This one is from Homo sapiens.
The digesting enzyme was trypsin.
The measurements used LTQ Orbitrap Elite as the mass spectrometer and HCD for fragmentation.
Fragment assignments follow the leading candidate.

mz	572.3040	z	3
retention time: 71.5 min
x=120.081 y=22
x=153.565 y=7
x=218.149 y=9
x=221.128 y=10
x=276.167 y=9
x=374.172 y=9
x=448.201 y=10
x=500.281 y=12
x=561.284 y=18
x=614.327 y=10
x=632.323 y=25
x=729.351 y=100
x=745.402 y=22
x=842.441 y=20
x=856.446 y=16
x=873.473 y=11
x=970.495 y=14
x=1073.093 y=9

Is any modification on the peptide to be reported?
None.

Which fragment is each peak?
218.149 is y2; 448.201 is y4; 500.281 is b4; 561.284 is y5; 614.327 is b5; 632.323 is y6; 729.351 is b6; 745.402 is y7; 842.441 is b7; 856.446 is y8-NH3; 873.473 is y8; 970.495 is b8

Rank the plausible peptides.
RITENDIQIALDDAK (secure, 99%)

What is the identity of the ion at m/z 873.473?
The ion at m/z 873.473 is y8, corresponding to the last 8 residues (QIALDDAK), charge 1+.

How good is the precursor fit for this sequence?
Error in ppm: +0.3 (calculated m/z 572.3039).

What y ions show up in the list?
y2, y4, y5, y6, y7 and y8.